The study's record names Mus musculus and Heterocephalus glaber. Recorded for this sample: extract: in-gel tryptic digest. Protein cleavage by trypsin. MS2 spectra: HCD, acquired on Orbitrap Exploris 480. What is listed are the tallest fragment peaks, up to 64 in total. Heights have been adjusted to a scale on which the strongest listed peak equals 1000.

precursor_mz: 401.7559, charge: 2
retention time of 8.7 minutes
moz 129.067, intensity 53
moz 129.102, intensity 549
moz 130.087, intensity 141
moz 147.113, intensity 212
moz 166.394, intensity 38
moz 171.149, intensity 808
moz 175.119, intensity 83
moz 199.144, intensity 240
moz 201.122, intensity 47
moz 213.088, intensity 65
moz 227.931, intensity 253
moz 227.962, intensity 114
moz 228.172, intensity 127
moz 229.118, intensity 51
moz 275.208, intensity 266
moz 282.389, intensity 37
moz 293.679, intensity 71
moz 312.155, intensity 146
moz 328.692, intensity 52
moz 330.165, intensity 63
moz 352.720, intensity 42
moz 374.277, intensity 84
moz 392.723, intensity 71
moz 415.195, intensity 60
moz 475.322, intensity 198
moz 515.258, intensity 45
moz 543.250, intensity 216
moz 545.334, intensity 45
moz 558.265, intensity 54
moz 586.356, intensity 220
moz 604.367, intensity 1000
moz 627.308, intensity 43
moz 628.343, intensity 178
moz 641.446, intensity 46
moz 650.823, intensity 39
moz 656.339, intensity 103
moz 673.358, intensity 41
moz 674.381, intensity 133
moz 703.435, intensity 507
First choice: VVETVKK
Match probability: 99%
Modified residues: none
Bond coverage: 6 of 6
Ions assigned: y1-H2O = 129.10, y1-NH3 = 130.09, y1 = 147.11, a2 = 171.15, b2 = 199.14, int. TV = 201.12, int. VK = 228.17, int. VE = 229.12, y2 = 275.21, y5-H2O 2+ = 293.68, int. VET-H2O = 312.16, int. VET = 330.17, y3 = 374.28, y4 = 475.32, y5-H2O = 586.36, y5 = 604.37, y6 = 703.44